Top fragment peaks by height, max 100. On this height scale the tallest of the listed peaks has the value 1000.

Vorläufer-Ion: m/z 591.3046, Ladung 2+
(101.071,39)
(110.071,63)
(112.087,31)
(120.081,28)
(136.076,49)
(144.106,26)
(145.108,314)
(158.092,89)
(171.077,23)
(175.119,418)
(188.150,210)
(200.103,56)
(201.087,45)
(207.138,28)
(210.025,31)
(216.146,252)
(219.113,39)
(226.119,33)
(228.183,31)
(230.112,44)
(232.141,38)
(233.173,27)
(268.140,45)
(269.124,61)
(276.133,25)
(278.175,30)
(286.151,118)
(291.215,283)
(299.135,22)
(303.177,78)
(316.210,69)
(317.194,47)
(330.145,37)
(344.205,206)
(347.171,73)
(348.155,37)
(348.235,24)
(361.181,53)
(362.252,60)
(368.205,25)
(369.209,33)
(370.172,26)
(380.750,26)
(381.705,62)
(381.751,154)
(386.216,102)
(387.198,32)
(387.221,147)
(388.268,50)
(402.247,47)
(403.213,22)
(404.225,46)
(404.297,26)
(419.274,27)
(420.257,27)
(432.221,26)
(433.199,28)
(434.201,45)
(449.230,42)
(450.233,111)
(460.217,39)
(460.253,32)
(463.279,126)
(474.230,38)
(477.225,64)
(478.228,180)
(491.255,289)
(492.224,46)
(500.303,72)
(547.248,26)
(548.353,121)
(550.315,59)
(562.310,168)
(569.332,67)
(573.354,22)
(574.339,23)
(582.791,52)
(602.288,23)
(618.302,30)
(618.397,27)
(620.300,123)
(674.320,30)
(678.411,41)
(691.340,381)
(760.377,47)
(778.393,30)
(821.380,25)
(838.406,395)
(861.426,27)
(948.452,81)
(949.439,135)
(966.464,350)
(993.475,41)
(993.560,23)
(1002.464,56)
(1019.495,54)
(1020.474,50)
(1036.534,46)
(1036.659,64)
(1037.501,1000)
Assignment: (+144.10)-AQFAESTQR, probability 99%
Modifications: an iTRAQ 4-plex tag on the N-terminus
Monoisotopic mass: 1180.5958 Da
Bond coverage: 7 of 8
Source protein: E3 UFM1-protein ligase 1 (Ufl1, Q8CCJ3)
Position in protein: 18-26
Neutral mass: 1180.595 Da
Ion assignments: y1 at 175.119; y2 at 303.177; y3 at 404.225; y4 at 491.255; y5 at 620.300; y7 at 838.406; y8 at 966.464; b1 at 216.146; b2 at 344.205; b4 at 562.310; y1-NH3 at 158.092; y2-NH3 at 286.151; y3-H2O at 386.216; y3-NH3 at 387.198; y4-NH3 at 474.230; y5-H2O at 602.288; y7-NH3 at 821.380; y8-H2O at 948.452; y8-NH3 at 949.439; b5-NH3 at 674.320; b6-H2O at 760.377; b7-H2O at 861.426; a1 at 188.150; a2 at 316.210; a3 at 463.279; precursor-NH3++ at 582.791; AE internal at 201.087; FA internal at 219.113; TQ internal at 230.112; QF internal at 276.133; FAE-H2O internal at 330.145; QFA internal at 347.171; FAE internal at 348.155; imm. Q at 101.071; imm. R-NH3 at 112.087; imm. F at 120.081; cleaved tag at 145.108

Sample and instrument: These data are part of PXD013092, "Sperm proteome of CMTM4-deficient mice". Organism of origin: Mus musculus. Experimental condition: material: sperm; itraq mix: Cmtm4 knockout and wild type. Proteolysis: trypsin. Measurements were performed with Q Exactive as the instrument.